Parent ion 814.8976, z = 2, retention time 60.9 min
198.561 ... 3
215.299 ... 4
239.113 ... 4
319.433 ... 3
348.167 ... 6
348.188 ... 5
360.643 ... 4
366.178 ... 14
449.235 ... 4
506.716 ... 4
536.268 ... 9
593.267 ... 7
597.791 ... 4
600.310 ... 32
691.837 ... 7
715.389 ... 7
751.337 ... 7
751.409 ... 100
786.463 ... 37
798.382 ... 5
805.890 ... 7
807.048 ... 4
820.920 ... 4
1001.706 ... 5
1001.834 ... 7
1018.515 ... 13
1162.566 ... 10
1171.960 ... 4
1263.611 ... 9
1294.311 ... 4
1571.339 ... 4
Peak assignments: 348.19 [y4]; 449.24 [y5 +T]; 536.27 [y6 +S]; 1018.52 [y11]; 1162.57 [y13 +GS]; 1263.61 [y14 +T]; 366.18 [b3 +EVH]; 691.84 [y15-H2O^2]; 348.17 [b3-H2O]; 593.27 [b6-H2O]; 805.89 [parent-H2O^2]
First choice: EVHTGSPAQSVSTSGGK - fairly high, 90%
Elemental formula: C66H109N21O27 | Error: +0.3 ppm | Bond coverage: 6 of 16 | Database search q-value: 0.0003 | Protein: Protoporphyrinogen oxidase, putative (CT1898, Q8KB91) | Position in protein: 199-215 | Precursor neutral mass: 1627.781 Da | Cleavage: one end was not made by the enzyme | Residues the ladder does not order: E1-H3, G5-S6, P7-V11, S14-K17

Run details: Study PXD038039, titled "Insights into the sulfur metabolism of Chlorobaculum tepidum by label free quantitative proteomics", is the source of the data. Organism(s): Chlorobaculum tepidum TLS. Digestion protease: trypsin. Precursors were fragmented using HCD.